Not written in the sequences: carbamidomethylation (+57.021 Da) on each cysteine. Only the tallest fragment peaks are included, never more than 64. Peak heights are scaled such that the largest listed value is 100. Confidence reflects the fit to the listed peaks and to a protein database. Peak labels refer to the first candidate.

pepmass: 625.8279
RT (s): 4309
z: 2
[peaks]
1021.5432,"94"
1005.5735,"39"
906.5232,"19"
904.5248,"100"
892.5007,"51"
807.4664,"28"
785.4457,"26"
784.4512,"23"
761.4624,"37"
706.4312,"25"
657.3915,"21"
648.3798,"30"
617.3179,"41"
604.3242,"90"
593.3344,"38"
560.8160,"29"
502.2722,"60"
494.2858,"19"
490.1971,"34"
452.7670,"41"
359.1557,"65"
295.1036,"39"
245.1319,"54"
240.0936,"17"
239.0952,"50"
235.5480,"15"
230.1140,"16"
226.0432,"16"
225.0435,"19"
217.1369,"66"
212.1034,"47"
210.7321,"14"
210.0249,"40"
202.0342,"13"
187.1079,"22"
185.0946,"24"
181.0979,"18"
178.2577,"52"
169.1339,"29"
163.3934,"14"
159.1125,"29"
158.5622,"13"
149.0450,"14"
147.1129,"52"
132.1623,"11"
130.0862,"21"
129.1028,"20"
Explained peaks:
147.1129 y_1
648.3798 y_5
761.4624 y_6
892.5007 y_7
1021.5432 y_8
230.1140 b_2
359.1557 b_3
490.1971 b_4
129.1028 y_1-H2O
130.0862 y_1-NH3
502.2722 y_4-H2O
212.1034 b_2-H2O
617.3179 p-NH3^2
First choice: (+43.01)-SVEMLKEMIK
Certainty: 90%
Monoisotopic mass: 1249.6410 Da
Error: +0.2 ppm
Order taken from the database: S1-V2, K6-I9

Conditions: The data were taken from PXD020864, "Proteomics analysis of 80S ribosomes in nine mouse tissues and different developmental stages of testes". Origin (species): Mus musculus. The proteins were cleaved with trypsin. For these measurements the instrument was Orbitrap Fusion Lumos and fragmentation was done by HCD.